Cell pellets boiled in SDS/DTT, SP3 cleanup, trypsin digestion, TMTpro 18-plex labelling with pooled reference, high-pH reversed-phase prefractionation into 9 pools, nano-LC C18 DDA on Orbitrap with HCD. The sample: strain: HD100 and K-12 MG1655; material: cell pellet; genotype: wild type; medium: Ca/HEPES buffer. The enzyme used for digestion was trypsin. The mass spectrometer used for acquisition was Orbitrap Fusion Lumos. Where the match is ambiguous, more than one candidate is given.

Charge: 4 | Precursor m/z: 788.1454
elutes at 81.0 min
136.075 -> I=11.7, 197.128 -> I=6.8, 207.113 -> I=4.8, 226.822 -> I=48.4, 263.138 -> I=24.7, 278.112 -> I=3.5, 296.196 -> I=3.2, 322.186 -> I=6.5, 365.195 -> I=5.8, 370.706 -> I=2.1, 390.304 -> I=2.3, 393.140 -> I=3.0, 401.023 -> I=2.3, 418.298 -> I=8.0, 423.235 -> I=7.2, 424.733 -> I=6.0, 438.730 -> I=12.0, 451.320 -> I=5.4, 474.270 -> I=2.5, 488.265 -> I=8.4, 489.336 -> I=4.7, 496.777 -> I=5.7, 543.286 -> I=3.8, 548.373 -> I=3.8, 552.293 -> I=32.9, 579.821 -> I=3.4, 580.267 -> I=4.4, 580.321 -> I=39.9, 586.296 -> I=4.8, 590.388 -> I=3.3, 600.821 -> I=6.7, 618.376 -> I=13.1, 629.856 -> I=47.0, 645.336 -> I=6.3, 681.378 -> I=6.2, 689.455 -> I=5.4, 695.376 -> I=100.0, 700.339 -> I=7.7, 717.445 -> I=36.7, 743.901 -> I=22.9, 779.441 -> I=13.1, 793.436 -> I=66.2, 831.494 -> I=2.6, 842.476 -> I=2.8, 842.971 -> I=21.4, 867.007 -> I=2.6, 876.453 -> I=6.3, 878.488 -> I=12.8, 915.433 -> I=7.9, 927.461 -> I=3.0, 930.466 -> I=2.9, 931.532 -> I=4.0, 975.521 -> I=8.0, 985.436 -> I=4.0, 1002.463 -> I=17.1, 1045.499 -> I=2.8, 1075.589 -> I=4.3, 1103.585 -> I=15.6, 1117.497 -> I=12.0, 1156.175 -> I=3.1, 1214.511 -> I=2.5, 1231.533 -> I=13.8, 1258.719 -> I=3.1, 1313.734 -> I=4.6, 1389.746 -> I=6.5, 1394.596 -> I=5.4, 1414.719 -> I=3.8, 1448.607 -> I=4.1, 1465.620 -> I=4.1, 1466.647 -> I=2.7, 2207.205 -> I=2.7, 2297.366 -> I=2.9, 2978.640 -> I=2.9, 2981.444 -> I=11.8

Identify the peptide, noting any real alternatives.
* [TMTpro]-NNRLELDVMPVVAYNDSQSNYTFR [0.99]

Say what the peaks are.
136.08 [Imm-Y], 197.13 [int(PV)], 278.11 [int(YN)], 296.20 [int(PVV)], 322.19 [y2], 393.14 [int(YND)], 423.24 [y3], 580.32 [b7++], 586.30 [y4], 629.86 [b8++], 695.38 [b9++], 700.34 [y5], 743.90 [b10++], 793.44 [b11++], 842.97 [b12++], 878.49 [b13++], 915.43 [y7], 931.53 [b5], 985.44 [y8-NH3], 1002.46 [y8], 1117.50 [y9], 1214.51 [y10-NH3], 1231.53 [y10], 1389.75 [b9], 1394.60 [y11], 1448.61 [y12-NH3], 1465.62 [y12]

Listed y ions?
y2, y3, y4, y5, y7, y8, y9, y10, y11 and y12.